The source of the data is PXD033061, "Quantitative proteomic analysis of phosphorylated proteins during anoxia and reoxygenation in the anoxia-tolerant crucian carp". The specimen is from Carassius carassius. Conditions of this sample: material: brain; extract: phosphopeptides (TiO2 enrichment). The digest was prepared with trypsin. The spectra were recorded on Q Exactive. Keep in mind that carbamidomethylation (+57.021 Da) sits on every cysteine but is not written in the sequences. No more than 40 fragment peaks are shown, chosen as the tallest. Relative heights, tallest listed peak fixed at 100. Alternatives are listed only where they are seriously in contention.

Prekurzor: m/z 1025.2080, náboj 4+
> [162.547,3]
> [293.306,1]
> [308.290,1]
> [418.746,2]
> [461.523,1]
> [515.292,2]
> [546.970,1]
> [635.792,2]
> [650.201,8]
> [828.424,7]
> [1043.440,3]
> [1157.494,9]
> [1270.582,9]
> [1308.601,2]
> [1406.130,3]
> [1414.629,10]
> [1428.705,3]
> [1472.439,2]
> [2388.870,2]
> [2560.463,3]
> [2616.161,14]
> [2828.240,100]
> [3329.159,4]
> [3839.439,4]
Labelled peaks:
* 828.424 = y8
* 2616.161 = y25
* 1308.601 = y25 2+
* 1043.440 = b9
* 1157.494 = b10 +N
* 1270.582 = b11 +L
* 635.792 = b11 2+
Possible peptides:
  RLS[+79.9663]DSSFVANLPNGYMMDLQRPSSSSSSSSPASPATER isolated at M+1 (15%)
  MYQFSVSEGAAVGT[+79.9663]PIGRVIATDADMGENTDMS[+79.9663]YLIK (15%)
  MYQFSVSEGAAVGT[+79.9663]PIGRVIATDADMGENT[+79.9663]DMSYLIK (5%)
  another sequence or form (65%)